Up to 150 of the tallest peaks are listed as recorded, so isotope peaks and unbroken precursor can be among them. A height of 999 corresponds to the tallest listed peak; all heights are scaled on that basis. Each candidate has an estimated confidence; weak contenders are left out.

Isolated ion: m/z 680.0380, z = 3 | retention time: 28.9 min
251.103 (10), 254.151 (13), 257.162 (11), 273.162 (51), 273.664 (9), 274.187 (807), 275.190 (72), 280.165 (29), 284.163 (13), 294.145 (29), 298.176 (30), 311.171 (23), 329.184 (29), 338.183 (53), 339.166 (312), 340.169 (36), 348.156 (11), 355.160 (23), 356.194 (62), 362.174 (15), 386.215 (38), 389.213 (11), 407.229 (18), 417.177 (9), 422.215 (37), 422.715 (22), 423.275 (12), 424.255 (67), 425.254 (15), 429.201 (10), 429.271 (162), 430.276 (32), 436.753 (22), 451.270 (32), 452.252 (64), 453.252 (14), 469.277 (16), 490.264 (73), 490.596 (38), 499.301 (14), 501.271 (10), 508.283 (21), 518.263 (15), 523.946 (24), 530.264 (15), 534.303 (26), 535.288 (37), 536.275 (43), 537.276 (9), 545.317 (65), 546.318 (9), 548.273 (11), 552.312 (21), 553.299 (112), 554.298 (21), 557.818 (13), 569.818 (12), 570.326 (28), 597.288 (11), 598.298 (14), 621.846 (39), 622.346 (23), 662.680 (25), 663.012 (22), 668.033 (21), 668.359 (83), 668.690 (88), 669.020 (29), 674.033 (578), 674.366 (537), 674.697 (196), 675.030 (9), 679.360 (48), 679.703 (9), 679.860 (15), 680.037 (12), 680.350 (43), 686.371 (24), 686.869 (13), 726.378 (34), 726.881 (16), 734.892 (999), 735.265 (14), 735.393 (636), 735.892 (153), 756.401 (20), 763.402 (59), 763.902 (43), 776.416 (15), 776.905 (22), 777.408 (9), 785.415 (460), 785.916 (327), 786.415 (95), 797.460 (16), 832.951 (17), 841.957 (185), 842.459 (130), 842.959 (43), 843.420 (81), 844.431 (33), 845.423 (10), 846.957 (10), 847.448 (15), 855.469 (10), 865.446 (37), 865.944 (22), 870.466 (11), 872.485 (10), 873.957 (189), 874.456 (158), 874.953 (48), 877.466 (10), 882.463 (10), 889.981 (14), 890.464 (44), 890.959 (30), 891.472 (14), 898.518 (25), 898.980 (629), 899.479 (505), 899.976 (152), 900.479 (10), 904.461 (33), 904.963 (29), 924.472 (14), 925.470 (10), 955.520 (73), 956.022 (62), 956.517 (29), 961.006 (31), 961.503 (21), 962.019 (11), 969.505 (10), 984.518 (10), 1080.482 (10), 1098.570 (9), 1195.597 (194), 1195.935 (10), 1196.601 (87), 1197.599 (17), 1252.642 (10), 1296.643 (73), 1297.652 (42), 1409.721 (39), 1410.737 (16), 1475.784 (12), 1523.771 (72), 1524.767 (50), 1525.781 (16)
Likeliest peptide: QLNLTPEQLEVLDRDVR
Match confidence: 99%
Calculated mass: 2037.0855 Da; Error: +3.3 ppm; Matched intensity: 77%; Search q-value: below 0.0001; Observed mass: 2037.092 Da; Order not fixed by the main ion series: V11-D13, V16-R17
Explained peaks: y2 (274.187); y3 (389.213); y4 (545.317); y4++ (273.162); y7 (872.485); y7++ (436.753); y8++ (501.271); y9++ (557.818); y10++ (621.846); y11++ (686.371); y12++ (734.892); y13++ (785.415); y14++ (841.957); y15++ (898.980); y16++ (955.520); b3 (356.194); b4 (469.277); b5 (570.326); b8 (924.472); y2-NH3 (257.162); y6-NH3 (756.401); y7-NH3 (855.469); y8-NH3 (984.518); y12-NH3++ (726.378); y13-H2O++ (776.416); y13-NH3++ (776.905); y14-H2O++ (832.951); y15-H2O++ (889.981); y15-NH3++ (890.464); b3-H2O (338.183); b3-NH3 (339.166); b4-H2O (451.270); b4-NH3 (452.252); b5-H2O (552.312); b5-NH3 (553.299); b13-H2O (1475.784); b15-H2O++ (873.957); precursor-H2O+++ (674.033); precursor+++ (680.037); NLT-H2O internal (311.171); NLT internal (329.184); PEQ internal (355.160); PEQLE internal (597.288); y4++ iso1 (273.664); y2 iso1 (275.190); b3-NH3 iso1 (340.169); b4-NH3 iso1 (453.252); y4 iso1 (546.318); b5-NH3 iso1 (554.298); y10++ iso1 (622.346); precursor-H2O+++ iso1 (674.366); precursor-H2O+++ iso2 (674.697); precursor-H2O+++ iso3 (675.030); y11++ iso1 (686.869); y12-NH3++ iso1 (726.881); y12++ iso1 (735.393); y12++ iso2 (735.892); y13-NH3++ iso1 (777.408); y13++ iso1 (785.916); y13++ iso2 (786.415); y14++ iso1 (842.459); y14++ iso2 (842.959); b15-H2O++ iso1 (874.456); b15-H2O++ iso2 (874.953); y15-NH3++ iso1 (890.959); y15++ iso1 (899.479); y15++ iso2 (899.976); y15++ iso3 (900.479); b8 iso1 (925.470); y16++ iso1 (956.022); y16++ iso2 (956.517)
Looks chimeric with: FAELTNALIPGGR, 2+, precursor 679.88. Ions: b3 (348.156); y4 (386.215); y5 (499.301); y8 (797.460)

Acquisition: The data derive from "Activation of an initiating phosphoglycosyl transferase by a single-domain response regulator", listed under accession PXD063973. Derived from Myxococcus xanthus DK 1622. Recorded for this sample: strain: DK1622 background; material: cells. Protease for the digest: trypsin. Instrument = Orbitrap Exploris 480; fragmentation = HCD.